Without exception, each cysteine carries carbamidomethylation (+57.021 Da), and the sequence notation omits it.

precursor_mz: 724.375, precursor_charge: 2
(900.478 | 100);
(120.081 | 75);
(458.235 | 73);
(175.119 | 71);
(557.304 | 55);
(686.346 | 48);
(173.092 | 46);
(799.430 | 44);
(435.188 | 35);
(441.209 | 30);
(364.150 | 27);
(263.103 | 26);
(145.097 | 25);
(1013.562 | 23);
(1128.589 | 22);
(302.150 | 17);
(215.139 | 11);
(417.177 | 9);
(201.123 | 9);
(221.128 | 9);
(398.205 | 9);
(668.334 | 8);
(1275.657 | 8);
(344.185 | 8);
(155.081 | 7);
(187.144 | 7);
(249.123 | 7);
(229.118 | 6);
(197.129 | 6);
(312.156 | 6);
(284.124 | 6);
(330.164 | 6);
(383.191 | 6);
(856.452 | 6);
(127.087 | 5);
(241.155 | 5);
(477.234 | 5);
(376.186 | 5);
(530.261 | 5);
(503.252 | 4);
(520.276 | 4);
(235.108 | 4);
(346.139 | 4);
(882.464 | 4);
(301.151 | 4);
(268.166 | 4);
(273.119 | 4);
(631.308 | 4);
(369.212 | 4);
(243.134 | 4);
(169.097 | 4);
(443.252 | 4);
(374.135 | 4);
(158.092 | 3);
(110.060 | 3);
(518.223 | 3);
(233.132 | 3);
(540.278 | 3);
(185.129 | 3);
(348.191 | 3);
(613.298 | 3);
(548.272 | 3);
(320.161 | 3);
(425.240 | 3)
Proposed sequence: ATFDITLEVPADR - secure, 99%
Formula: C64H102N16O22
Calculated monoisotopic mass: 1446.7355 Da
Explained intensity: 93%
Backbone bonds with an ion: 9 of 12
Precursor neutral mass: 1446.735 Da
Order not shown by the fragments: A1-T2, P10-D12
Fragment annotation: 175.119 [y1] | 458.235 [y4] | 557.304 [y5] | 686.346 [y6] | 799.430 [y7] | 900.478 [y8] | 1013.562 [y9] | 1128.589 [y10] | 1275.657 [y11] | 173.092 [b2] | 320.161 [b3] | 435.188 [b4] | 548.272 [b5] | 158.092 [y1-NH3] | 273.119 [y2-NH3] | 441.209 [y4-NH3] | 540.278 [y5-NH3] | 668.334 [y6-H2O] | 882.464 [y8-H2O] | 155.081 [b2-H2O] | 302.150 [b3-H2O] | 417.177 [b4-H2O] | 530.261 [b5-H2O] | 631.308 [b6-H2O] | 145.097 [a2] | 520.276 [a5] | 169.097 [int PA] | 187.144 [int IT-CO] | 197.129 [int VP] | 201.123 [int DI-CO] | 215.139 [int IT] | 221.128 [int TF-CO] | 229.118 [int DI] | 235.108 [int FD-CO] | 243.134 [int LE] | 249.123 [int TF] | 263.103 [int FD] | 268.166 [int VPA] | 284.124 [int PAD] | 312.156 [int DIT-H2O] | 330.164 [int DIT] | 346.139 [int TFD-H2O] | 364.150 [int TFD] | 376.186 [int FDI] | 383.191 [int VPAD] | 443.252 [int DITL] | 477.234 [int TFDI] | 120.081 [F immonium]

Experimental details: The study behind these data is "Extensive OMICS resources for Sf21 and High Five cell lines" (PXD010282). Species in the dataset: Spodoptera frugiperda and Trichoplusia ni. Sample details: strain: Sf21; material: cells; extract: tryptic peptides, high pH reversed-phase prefractionated; method: MaxQuant Andromeda peak list, HCD FTMS. Digest: trypsin. Note that fragments of known charge are reported as if singly charged.